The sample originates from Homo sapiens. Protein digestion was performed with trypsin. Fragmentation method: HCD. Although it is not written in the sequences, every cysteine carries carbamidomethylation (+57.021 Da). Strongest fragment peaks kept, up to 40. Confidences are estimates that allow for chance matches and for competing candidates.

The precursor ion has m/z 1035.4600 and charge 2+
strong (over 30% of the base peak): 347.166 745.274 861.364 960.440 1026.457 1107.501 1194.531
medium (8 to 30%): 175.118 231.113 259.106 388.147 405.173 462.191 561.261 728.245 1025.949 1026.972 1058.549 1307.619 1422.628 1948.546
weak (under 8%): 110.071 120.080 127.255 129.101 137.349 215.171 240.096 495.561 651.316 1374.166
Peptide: QFEQNDLSFVGQDVDGDR with an M+1 precursor
Reliability: moderate
Interpreted peaks:
mz,ion
175.118,y1
347.166,y3
462.191,y4
561.261,y5
861.364,y8
960.440,y9
1107.501,y10
1194.531,y11
1307.619,y12
1422.628,y13
405.173,b3
259.106,b2-NH3
388.147,b3-NH3
745.274,b6-NH3
1025.949,precursor-H2O 2+
1026.457,precursor-NH3 2+
120.080,imm F